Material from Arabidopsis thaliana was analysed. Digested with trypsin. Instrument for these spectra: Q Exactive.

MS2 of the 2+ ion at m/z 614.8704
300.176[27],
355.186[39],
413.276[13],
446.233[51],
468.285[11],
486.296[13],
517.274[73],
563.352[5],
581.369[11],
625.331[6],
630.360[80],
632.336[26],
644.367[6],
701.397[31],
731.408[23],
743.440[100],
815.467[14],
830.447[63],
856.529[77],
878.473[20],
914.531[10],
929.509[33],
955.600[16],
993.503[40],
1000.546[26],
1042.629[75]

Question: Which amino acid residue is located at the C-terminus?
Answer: Lysine, written K.

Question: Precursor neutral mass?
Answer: Neutral mass: 1227.726 Da; formula: (m/z − 1.00728) × 2.

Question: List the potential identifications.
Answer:
1) SVSVILLAGGQGK	0.99

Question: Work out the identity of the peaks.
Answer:
743.44: y8
630.36: y7
856.53: y9
1042.63: y11
517.27: y6
446.23: y5
955.60: y10
486.30: b5
413.28: int(SVIL)
468.29: b5-H2O
581.37: b6-H2O

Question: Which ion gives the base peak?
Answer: Ion y8 is the peak at m/z 743.440: the last 8 residues (LLAGGQGK), charge 1+.

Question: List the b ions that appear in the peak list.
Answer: b5.